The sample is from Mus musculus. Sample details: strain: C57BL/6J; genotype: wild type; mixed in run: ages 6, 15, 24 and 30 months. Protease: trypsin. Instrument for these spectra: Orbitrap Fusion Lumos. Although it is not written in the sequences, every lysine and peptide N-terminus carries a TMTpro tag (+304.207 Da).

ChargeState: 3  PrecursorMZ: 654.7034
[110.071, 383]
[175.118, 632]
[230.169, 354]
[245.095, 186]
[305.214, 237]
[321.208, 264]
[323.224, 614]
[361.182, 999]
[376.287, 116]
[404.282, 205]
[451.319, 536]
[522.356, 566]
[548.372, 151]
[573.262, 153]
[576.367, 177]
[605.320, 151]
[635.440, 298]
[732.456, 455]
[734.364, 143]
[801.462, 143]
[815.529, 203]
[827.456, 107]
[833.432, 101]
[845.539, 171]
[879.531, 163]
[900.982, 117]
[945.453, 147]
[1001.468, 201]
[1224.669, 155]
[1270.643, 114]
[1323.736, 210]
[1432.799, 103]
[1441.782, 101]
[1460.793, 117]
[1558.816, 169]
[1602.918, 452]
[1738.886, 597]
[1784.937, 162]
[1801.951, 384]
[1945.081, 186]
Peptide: VATVGLVTSTRPDGER (confidence 0.90)
Elemental formula: C77[13C]7H145N23[15N]2O28 | Theoretical neutral mass: 1961.0866 Da | Precursor mass error: +0.9 ppm | Explained intensity: 37% | Backbone bonds with an ion: 7 of 15 | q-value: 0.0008 | Taxon: Mus musculus | Neutral mass: 1961.088 Da | Order not fixed by the main ion series: A2-T3, V4-G5, V7-R11, P12-D13, G14-E15
Fragment ions: 175.118 y(1); 361.182 y(3); 573.262 y(5); 1558.816 y(15); 404.282 b(1); 576.367 b(3); 732.456 b(5); 845.539 b(6); 801.462 b(13)^2+; 1001.468 y(9)-17; 1270.643 y(12)-17; 376.287 a(1); 548.372 a(3); 305.214 intact tag